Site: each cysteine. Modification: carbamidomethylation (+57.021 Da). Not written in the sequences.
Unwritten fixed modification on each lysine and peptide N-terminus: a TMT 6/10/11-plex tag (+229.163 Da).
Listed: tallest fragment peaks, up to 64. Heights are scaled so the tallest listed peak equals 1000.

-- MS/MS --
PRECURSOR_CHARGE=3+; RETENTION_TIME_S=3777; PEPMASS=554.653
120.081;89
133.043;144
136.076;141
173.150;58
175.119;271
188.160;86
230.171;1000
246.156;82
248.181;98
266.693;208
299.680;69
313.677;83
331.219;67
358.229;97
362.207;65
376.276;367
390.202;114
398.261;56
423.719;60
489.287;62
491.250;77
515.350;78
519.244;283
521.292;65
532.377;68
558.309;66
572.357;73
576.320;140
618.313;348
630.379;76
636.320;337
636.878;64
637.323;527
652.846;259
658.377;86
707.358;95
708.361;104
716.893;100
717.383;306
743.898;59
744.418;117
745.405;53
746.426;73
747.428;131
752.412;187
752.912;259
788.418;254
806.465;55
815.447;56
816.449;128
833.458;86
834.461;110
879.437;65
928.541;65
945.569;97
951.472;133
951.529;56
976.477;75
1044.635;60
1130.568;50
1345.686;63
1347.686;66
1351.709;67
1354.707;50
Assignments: y1 (376.28), y2 (532.38), y2++ (266.69), y6 (945.57), y7 (1044.64), y8++ (572.36), y9++ (636.88), b1 (390.20), b2 (519.24), b3 (618.31), b4 (717.38), b5 (788.42), b8 (1130.57), y2-NH3 (515.35), y3-NH3 (630.38), y4-NH3 (744.42), y6-NH3 (928.54), a1 (362.21), a2 (491.25), immonium C(cam) (133.04), cleaved tag (230.17)
Candidate: CEVVALNDRK (confident)
Elemental formula: C65[13C]8H126N18[15N]2O21S
Share of listed intensity explained: 45%
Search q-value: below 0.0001
From protein: Junctional adhesion molecule C (Jam3, Q9D8B7)
Location: 115-124
Precursor neutral mass: 1660.937 Da
Residues the ladder does not order: L6-D8

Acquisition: The sample was obtained from Mus musculus. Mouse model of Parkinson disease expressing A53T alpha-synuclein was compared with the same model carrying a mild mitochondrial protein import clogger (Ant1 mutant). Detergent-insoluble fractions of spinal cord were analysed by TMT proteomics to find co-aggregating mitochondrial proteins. The sample: material: spinal cord, Triton X-100 insoluble fraction; extract: 0.5% Triton X-100 insoluble fraction. Enzymatic digestion was performed using trypsin. Acquisition was done on Orbitrap Fusion Lumos.